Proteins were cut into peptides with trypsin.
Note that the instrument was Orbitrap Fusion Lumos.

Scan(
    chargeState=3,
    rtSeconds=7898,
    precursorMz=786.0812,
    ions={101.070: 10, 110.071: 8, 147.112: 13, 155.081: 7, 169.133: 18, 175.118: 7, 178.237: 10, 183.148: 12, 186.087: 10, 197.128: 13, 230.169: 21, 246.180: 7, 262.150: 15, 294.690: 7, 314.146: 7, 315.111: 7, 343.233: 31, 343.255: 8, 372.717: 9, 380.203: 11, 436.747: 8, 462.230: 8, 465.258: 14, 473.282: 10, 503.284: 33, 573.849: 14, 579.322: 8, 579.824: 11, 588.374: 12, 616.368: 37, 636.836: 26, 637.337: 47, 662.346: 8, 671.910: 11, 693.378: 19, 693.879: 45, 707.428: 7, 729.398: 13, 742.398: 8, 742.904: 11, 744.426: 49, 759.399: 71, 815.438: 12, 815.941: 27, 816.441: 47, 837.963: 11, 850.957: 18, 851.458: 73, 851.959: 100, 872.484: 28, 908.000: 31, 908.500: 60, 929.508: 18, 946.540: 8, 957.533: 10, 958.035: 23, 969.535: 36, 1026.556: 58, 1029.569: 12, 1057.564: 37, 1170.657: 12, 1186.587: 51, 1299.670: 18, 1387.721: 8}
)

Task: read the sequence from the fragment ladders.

For the precursor at m/z 786.0812 in charge state 3+, the neutral mass is 2355.222 Da.

y ladder from the C-terminus, baseline water + proton = 19.018:
y1 175.118: +156.100 = R
y2 262.150: +87.032 = S
y4 462.230: +200.080 = a gap consistent with A + E
y6 662.346: +200.116 = a gap consistent with L/I + S, or T + V
y7 759.399: +97.053 = P
y9 969.535: +210.136 = a gap consistent with L/I + P
y10 1026.556: +57.021 = G
y11 1186.587: +160.031 = C(+57.02)
y12 1299.670: +113.083 = L/I
Mass difference, last y ion to MH+: 1056.56 = unidentified residues

The b series goes from the N-terminus, and its starting value is a proton (1.007):
b1 343.255: +342.248 = L/I with the terminal +229.16
b2 503.284: +160.029 = C(+57.02)
b3 616.368: +113.084 = L/I
b4 744.426: +128.058 = Q
b5 872.484: +128.058 = Q
b6 929.508: +57.024 = G
b7 1057.564: +128.056 = Q
b8 1170.657: +113.093 = L/I

Reading, N- to C-terminus: [TMT6plex]-LC[Carbamidomethyl]LQQGQLC[Carbamidomethyl]G[210.136]P[200.116][200.080]SR (unresolved stretches are given as masses). L = Leu or Ile.

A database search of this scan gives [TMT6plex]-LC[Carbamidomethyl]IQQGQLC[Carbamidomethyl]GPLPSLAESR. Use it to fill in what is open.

210.136 = PL (calculated 210.137)
200.116 = SL (calculated 200.116)
200.080 = AE (calculated 200.080)
The peptide's calculated mass is 2355.224 Da.

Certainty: 99%
Peaks accounted for: 175.118 y1; 262.150 y2; 462.230 y4; 662.346 y6; 759.399 y7; 380.203 y7²⁺; 436.747 y8²⁺; 969.535 y9; 1026.556 y10; 1186.587 y11; 1299.670 y12; 343.255 b1; 503.284 b2; 616.368 b3; 744.426 b4; 872.484 b5; 929.508 b6; 1057.564 b7; 1170.657 b8; 588.374 a3; 1029.569 a7; 314.146 int. QQG; 315.111 int. C[Carbamidomethyl]GP; 101.070 Q immonium; 230.169 whole tag